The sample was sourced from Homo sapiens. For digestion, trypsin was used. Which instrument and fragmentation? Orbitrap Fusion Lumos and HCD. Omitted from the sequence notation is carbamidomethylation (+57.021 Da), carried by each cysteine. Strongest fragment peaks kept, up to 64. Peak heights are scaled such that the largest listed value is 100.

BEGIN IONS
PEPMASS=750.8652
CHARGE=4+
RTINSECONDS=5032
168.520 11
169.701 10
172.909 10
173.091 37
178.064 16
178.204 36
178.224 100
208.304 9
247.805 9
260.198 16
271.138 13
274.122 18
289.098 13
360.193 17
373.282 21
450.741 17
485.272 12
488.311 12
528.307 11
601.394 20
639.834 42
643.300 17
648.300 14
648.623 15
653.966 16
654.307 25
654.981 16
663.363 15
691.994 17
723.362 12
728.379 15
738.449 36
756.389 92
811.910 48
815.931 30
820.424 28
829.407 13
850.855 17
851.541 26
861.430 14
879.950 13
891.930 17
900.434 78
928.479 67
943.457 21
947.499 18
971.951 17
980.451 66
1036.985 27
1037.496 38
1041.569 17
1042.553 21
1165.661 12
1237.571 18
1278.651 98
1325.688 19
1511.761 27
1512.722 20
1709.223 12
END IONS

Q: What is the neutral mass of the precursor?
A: 2999.432 Da, from (m/z − 1.00728) × 4.

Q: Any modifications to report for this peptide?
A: Yes, it has a diglycine remnant of ubiquitin on K4.

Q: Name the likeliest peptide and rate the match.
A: TALK(gg)EDGVLCCQGECQWLHLDLIK
Confidence in the match: very strong
Alternatives: none close

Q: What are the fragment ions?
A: {"b_2": 173.091, "y_2": 260.198, "int. LC": 274.122, "int. CQ": 289.098, "y_3": 373.282, "int. LK(gg)E": 485.272, "y_4": 488.311, "b_4": 528.307, "y_5": 601.394, "y_15+++": 653.966, "y_10++": 663.363, "y_6": 738.449, "y_12++": 756.389, "y_13-NH3++": 811.910, "y_13++": 820.424, "b_7": 829.407, "y_7": 851.541, "y_14-NH3++": 891.930, "y_14++": 900.434, "b_8": 928.479, "y_22+++": 943.457, "y_15-NH3++": 971.951, "y_15++": 980.451, "y_16++": 1036.985, "y_16++ isotope": 1037.496, "b_9": 1041.569, "y_9": 1165.661, "y_10": 1325.688, "y_12": 1511.761}